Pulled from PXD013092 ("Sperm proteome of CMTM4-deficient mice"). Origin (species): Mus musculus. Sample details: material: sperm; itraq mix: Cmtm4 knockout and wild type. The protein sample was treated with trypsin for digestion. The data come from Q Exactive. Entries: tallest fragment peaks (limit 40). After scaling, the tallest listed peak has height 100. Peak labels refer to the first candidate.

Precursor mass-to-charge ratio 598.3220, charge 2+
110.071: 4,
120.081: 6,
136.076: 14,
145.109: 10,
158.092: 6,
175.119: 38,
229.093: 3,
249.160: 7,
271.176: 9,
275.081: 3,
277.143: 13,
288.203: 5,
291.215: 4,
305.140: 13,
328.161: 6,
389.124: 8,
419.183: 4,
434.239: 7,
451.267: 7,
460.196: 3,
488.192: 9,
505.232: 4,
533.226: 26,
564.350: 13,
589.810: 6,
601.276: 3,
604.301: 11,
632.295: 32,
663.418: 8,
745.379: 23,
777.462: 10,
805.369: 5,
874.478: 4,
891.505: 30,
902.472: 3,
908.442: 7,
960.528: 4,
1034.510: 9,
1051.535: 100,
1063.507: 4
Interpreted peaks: y1 = 175.119, y2 = 288.203, y3 = 451.267, y4 = 564.350, y5 = 663.418, y6 = 777.462, y7 = 891.505, b1 = 305.140, b2 = 419.183, b3 = 533.226, b4 = 632.295, b5 = 745.379, b6 = 908.442, y1-NH3 = 158.092, y2-NH3 = 271.176, y3-NH3 = 434.239, y7-NH3 = 874.478, a1 = 277.143, a3 = 505.232, a4 = 604.301, precursor-NH3++ = 589.810, int(NN) = 229.093, int(NNV) = 328.161, imm. Y = 136.076, intact tag = 145.109
Leading candidate: [iTRAQ4plex]-C[Carbamidomethyl]NNVLYIR
Confidence in the match: 0.99
Other possibilities: none
PTMs: an iTRAQ 4-plex tag on the N-terminus and carbamidomethylation on C1; Formula: C49[13C]3H86N15[15N]O14S; Matched intensity: 64%; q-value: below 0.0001; Organism: Mus musculus; Precursor neutral mass: 1194.629 Da